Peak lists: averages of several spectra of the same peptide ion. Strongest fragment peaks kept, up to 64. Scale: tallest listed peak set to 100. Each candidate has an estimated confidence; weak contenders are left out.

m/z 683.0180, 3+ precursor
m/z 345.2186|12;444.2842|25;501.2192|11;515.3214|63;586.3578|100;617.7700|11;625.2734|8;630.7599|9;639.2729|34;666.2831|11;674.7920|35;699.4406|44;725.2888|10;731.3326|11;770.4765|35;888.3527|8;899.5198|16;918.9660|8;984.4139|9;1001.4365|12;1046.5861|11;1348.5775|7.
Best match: NPDFNHYLFEALAAVIGR, firm
Modifications: none; Molecular formula: C95H139N25O26; Explained intensity: 95%; Bond coverage: 10 of 17; Stretches of unproven order: N1-H6, I16-R18
Annotated peaks: y3 at 345.22, y4 at 444.28, y5 at 515.32, y6 at 586.36, y7 at 699.44, y8 at 770.48, y9 at 899.52, y10 at 1046.59, b6 at 725.29, b7 at 888.35, b8 at 1001.44, b8 2+ at 501.22, b10 2+ at 639.27, b11 at 1348.58, b11 2+ at 674.79, b12 2+ at 731.33, b8-NH3 at 984.41, b10-NH3 2+ at 630.76, b11-NH3 2+ at 666.28

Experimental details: Species sampled: Zea mays. Precursor fragmentation: CID.